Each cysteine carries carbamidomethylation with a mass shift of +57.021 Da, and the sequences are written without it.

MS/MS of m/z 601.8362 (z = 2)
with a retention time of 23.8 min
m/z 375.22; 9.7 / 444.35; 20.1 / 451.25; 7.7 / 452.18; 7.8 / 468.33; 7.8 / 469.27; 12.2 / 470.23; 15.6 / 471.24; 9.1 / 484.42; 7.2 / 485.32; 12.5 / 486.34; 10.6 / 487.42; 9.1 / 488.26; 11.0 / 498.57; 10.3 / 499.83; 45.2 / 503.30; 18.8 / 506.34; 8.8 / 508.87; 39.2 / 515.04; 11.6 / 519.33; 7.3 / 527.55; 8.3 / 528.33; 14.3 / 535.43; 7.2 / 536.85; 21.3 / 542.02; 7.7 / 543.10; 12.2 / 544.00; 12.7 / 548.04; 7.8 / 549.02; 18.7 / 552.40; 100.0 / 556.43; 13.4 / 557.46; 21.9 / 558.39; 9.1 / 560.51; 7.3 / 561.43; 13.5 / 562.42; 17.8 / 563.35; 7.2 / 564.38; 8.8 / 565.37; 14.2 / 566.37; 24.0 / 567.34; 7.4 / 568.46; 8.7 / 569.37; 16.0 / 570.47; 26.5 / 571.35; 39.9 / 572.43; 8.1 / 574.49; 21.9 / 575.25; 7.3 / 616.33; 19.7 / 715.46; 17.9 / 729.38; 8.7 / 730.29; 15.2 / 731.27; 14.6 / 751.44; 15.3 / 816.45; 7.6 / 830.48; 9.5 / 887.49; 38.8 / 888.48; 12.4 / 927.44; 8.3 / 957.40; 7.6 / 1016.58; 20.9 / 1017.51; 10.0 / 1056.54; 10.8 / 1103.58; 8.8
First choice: VSEGDVIKVEK
Confidence: 99%
Modified residues: none
Chemical formula: C52H91N13O19
Error: +2.0 ppm
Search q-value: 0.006
Neutral mass: 1201.658 Da
Identified fragments: 375.22 (y_3), 444.35 (y_8++), 470.23 (b_5-H2O), 485.32 (y_4-H2O), 488.26 (b_5), 499.83 (y_9-H2O++), 503.30 (y_4), 508.87 (y_9++), 552.40 (y_10++), 616.33 (y_5), 715.46 (y_6), 830.48 (y_7), 887.49 (y_8), 888.48 (y_8 M+1), 927.44 (b_9), 1016.58 (y_9), 1017.51 (y_9 M+1), 1056.54 (b_10), 1103.58 (y_10)

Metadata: Conditions of this sample: organism: Mus musculus gut microbiota; material: stool; treatment: 15N-labelled diet; mixture: labelled sample plus unlabelled day 0 reference. Protease for the digest: trypsin. Instrument used: LTQ Orbitrap Elite. Fragmentation used: CID. MS2 resolution: low (0.5 m/z tolerance).